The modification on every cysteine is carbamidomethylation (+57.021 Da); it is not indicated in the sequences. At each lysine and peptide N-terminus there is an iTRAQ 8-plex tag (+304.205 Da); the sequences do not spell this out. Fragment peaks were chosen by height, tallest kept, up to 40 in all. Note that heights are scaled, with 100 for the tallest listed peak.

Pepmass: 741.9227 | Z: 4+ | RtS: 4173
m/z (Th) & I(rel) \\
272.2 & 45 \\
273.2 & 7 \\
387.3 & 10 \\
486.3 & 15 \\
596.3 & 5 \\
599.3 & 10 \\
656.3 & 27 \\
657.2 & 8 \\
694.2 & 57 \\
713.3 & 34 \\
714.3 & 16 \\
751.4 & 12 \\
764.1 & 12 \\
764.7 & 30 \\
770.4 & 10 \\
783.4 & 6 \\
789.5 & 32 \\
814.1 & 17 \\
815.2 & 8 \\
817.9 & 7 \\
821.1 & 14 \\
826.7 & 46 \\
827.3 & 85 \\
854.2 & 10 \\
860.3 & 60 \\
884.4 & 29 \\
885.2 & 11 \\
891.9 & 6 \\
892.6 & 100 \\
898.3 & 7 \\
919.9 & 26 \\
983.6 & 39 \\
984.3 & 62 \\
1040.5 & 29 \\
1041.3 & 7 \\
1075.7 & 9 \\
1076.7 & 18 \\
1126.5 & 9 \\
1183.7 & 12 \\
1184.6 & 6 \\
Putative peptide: ELIPAEEALRLLDAQLATGGIVDPR, probability 99%
Elemental formula: C124[13C]7H222N35[15N]O41
Share of listed intensity explained: 46%
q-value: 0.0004
Source protein: Plectin (Plec, P30427)
Observed mass: 2963.662 Da
Matched peaks:
272.2 y2+
387.3 y3+
486.3 y4+
599.3 y5+
656.3 y6+
657.2 y6+ iso1
713.3 y7+ or y14++
770.4 b11++ or y15++
814.1 y8+
815.2 y8+ iso1
817.9 b12-H2O++
827.3 b12++
884.4 b13++
919.9 b14++
984.3 b15++
1040.5 b16++
1126.5 y11+
1183.7 b20++

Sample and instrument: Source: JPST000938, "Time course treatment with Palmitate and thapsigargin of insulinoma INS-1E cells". Species of origin: Rattus rattus. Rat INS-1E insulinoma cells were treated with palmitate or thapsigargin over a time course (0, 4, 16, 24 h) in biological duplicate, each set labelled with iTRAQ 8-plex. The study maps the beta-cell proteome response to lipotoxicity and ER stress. Sample details: material: INS-1E insulinoma cells; strain: INS-1E. Proteolysis was carried out with trypsin. Spectra were recorded on LTQ Orbitrap Velos using CID fragmentation. Low-resolution MS/MS; allow 0.5 m/z on fragment masses.